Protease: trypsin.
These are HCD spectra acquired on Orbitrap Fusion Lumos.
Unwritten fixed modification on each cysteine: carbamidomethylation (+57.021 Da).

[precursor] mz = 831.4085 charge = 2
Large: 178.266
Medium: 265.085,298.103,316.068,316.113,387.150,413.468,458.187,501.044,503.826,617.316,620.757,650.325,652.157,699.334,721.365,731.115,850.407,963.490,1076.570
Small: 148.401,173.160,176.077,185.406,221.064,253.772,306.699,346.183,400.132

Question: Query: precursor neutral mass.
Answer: The neutral mass is 1660.802 Da, from (m/z − 1.00728) × 2.

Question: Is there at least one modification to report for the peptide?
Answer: Yes. To report: acetylation on the N-terminus.

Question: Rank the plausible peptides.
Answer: (ac)-GSEAAQLLEAADFAAR
Estimated confidence: 99%

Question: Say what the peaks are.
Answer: b3-H2O (298.103), b3 (316.113), b4 (387.150), b5 (458.187), y6 (650.325), b7 (699.334), y7 (721.365), y8 (850.407), y9 (963.490), y10 (1076.570)

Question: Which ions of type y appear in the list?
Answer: y6, y7, y8, y9 and y10.

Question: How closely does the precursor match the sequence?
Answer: Referenced to the computed m/z of 831.4101, the error is -1.9 ppm.